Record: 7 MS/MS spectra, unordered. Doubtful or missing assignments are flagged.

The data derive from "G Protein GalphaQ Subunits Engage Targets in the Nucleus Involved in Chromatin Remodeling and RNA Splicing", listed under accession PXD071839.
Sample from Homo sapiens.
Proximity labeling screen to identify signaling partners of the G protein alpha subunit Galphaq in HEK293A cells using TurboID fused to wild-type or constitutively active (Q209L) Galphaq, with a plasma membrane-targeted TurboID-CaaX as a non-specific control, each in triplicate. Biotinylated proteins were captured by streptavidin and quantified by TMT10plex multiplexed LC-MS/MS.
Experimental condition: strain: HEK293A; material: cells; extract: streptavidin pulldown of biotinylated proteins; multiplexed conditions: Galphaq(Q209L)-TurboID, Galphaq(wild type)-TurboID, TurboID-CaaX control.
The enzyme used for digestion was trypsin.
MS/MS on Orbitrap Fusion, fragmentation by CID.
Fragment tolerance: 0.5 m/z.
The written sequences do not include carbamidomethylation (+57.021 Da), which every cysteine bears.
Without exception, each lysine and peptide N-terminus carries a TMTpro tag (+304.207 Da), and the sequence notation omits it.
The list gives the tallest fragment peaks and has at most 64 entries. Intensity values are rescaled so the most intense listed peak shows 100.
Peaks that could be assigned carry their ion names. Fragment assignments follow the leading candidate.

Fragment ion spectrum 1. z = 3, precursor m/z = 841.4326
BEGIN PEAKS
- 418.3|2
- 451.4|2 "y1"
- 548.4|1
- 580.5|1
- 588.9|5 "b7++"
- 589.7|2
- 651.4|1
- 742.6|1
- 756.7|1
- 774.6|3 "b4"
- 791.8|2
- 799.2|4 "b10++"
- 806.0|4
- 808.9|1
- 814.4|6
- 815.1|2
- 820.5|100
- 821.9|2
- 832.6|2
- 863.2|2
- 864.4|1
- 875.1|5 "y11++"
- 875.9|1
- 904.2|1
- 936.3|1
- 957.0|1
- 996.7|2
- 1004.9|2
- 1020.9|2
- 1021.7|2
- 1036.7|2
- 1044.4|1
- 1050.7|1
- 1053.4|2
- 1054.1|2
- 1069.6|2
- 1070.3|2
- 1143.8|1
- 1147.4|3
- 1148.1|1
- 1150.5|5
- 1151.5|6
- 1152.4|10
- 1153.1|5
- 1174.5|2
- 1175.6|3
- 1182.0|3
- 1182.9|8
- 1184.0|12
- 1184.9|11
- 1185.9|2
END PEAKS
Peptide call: ILNEMRDQYEQM(ox)AEK, probability 80% / ILNEM(ox)RDQYEQMAEK, probability 10%
The fragments leave the site open.

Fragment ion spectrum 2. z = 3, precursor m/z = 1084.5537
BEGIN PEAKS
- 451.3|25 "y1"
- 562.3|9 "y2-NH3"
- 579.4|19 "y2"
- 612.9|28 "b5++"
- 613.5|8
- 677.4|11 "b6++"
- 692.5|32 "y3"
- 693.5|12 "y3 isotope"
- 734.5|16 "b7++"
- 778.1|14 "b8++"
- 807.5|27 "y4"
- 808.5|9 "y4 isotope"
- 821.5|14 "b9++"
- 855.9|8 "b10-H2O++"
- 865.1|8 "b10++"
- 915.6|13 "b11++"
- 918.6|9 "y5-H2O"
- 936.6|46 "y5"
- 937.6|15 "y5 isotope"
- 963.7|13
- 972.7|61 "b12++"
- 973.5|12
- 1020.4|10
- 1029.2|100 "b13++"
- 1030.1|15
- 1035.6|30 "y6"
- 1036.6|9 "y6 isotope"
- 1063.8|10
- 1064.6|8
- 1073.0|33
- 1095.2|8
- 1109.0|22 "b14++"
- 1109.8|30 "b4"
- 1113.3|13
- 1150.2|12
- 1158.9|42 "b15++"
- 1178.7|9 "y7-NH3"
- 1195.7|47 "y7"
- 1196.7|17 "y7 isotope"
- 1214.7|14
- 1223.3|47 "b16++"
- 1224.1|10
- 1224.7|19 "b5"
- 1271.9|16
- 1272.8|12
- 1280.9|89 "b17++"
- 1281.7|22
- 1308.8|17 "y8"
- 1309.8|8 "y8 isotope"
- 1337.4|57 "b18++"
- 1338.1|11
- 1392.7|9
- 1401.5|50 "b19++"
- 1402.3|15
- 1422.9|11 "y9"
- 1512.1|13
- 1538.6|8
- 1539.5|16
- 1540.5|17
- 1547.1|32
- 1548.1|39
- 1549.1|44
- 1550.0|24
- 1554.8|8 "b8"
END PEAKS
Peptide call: KENEDENSSSTNLCVEDLQK, probability 99%

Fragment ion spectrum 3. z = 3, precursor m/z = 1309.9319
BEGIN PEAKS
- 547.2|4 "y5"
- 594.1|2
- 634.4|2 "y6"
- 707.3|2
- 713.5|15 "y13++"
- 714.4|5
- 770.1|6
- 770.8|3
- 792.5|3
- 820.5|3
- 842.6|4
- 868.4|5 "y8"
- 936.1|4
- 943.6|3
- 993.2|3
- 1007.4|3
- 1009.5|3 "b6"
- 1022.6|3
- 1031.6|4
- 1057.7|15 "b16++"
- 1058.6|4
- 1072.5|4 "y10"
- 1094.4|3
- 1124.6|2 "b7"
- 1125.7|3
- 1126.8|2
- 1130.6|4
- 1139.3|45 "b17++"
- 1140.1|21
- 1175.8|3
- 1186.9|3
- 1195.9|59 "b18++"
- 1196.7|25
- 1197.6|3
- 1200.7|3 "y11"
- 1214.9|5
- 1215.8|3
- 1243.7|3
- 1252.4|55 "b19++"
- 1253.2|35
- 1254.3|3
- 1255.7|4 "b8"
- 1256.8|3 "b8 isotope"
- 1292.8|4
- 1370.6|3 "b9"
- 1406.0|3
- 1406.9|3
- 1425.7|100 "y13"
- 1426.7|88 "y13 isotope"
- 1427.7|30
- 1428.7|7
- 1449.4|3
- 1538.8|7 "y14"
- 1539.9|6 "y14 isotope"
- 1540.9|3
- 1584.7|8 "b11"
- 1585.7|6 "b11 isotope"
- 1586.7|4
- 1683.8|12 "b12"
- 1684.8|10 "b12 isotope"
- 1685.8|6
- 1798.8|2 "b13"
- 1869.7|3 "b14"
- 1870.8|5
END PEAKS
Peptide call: ALM(ox)DEEDMDDVVDADEYLIPQQGFFSSPSTSR, probability 85%

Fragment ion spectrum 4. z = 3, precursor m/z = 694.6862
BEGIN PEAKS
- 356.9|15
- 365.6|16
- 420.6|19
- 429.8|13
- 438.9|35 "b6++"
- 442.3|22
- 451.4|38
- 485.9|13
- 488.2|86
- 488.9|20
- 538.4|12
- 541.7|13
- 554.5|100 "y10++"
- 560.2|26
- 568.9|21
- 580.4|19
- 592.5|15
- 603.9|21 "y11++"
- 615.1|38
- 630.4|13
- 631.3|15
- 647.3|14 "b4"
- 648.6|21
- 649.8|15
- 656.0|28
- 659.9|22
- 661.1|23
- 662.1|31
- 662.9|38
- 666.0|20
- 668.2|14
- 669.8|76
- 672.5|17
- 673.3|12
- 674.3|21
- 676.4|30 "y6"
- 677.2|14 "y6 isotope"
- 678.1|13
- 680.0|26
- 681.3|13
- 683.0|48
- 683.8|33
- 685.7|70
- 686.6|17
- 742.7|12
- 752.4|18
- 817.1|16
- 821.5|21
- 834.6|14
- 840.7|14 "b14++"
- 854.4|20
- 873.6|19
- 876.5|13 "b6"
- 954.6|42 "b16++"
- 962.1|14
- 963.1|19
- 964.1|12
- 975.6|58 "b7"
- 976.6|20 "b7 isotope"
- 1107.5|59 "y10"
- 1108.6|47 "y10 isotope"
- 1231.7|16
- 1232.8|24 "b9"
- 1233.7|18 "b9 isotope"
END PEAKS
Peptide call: SPASTQVPCSSTTAEVR, probability 99%

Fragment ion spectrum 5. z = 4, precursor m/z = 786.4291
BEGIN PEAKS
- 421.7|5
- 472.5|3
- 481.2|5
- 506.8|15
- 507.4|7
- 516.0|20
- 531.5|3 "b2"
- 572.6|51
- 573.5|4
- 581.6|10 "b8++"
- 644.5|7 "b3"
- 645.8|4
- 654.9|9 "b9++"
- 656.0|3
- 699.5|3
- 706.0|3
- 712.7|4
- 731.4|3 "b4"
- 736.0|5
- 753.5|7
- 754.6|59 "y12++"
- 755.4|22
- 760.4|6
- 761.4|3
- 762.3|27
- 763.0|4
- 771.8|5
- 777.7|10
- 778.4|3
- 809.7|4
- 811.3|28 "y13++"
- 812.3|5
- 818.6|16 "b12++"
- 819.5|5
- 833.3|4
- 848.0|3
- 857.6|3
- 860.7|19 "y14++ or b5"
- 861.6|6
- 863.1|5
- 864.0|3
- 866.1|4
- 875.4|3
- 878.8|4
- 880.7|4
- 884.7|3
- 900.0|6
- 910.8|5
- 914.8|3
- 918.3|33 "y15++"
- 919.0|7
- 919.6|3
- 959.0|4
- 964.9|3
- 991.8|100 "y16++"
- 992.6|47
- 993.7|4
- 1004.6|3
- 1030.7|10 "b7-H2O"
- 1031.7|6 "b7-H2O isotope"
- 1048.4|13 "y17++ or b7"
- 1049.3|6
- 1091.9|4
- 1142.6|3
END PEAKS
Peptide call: LILSETSIFDVLPNFFYHSNQVVR, probability 99%

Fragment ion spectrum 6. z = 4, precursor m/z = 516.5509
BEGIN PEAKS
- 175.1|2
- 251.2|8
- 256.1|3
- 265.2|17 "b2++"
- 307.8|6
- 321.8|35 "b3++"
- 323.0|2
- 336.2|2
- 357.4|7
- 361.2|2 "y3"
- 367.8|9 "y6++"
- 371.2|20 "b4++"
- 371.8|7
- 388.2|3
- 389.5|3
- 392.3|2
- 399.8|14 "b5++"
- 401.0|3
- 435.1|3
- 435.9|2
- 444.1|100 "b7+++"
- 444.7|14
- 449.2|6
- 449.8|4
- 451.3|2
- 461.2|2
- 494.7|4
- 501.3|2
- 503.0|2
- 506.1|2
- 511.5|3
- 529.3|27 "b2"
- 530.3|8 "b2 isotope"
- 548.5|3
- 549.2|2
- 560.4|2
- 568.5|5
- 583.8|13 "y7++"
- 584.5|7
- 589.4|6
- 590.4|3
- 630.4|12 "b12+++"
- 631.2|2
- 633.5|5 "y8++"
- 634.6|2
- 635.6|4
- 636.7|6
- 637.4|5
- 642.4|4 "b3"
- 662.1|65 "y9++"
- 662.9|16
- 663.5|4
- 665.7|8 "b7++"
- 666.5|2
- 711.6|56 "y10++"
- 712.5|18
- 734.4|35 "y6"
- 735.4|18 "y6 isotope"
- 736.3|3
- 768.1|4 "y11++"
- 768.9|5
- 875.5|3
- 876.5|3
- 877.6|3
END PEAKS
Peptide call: SHLVGVKPFEADR, probability 99%

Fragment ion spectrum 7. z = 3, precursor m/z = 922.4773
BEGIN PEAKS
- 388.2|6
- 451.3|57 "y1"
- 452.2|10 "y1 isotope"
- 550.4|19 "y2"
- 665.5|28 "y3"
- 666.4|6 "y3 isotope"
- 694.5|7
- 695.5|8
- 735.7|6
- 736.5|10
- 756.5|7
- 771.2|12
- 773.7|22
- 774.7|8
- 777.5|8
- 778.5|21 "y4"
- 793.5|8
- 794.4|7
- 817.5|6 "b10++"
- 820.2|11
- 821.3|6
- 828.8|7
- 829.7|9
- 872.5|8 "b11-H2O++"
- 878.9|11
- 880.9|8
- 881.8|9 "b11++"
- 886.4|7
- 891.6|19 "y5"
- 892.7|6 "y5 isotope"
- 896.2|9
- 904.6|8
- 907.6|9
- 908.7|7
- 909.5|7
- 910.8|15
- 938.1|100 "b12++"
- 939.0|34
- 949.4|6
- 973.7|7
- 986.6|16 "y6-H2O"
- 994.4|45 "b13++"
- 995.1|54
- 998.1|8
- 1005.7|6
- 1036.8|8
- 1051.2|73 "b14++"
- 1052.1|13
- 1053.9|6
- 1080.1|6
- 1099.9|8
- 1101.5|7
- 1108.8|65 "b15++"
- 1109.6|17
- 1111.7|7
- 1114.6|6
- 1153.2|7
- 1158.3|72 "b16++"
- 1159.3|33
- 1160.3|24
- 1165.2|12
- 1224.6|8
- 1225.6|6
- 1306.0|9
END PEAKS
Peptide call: CEM(ox)EQQSQEYQILLDVK, probability 90%